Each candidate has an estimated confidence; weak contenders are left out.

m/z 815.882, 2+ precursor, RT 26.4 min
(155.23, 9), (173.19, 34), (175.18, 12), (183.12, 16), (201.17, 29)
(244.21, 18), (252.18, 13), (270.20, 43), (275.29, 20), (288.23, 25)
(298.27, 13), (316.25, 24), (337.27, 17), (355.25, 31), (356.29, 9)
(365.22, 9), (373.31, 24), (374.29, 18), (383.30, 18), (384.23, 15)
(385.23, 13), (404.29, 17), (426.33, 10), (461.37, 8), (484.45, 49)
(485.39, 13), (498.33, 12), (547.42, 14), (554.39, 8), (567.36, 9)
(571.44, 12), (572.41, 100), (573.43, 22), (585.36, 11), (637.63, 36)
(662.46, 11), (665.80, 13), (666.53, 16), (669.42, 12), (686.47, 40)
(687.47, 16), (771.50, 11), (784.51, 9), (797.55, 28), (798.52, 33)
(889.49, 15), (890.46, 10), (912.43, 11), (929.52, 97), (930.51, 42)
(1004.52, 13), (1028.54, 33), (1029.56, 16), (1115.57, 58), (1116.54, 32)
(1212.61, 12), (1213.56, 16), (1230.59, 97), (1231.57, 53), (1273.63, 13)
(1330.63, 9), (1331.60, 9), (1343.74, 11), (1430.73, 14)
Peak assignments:
572.41,y6
1230.59,y12
929.52,y9
1115.57,y11
1231.57,y12 iso1
270.20,b3-18
930.51,y9 iso1
686.47,y7
173.19,a2
798.52,b8-18 or y8-17
1028.54,y10
1116.54,y11 iso1
201.17,b2
288.23,b3
373.31,a4
573.43,y6 iso1
275.29,y3
383.30,b4-18
404.29,y4
183.12,b2-18
1029.56,y10 iso1
687.47,y7 iso1
1430.73,y14
498.33,b5-18
669.42,y7-17
1212.61,y12-18
585.36,b6-18
1343.74,y13
554.39,y6-18
Putative peptide: EASIDSVNENPAEGAK
How sure: 99%
Modified residues: none
Bond coverage: 10 of 15
Observed mass: 1629.749 Da
Cleavage: one end was not made by the enzyme
Residues the ladder does not order: E1-A2, N8-E9, P11-A12, G14-K16

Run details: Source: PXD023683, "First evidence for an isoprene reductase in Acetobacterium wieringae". Conditions of this sample: organism: enrichment culture (Acetobacterium wieringae and Comamonas sp.); material: cells; medium: H2/bicarbonate minimal medium; treatment: no isoprene; time: 10 days. Proteolytic enzyme: trypsin. Instrument used: Orbitrap Fusion Lumos. Fragmentation used: HCD. The fragment scans are low resolution (about ±0.5 m/z).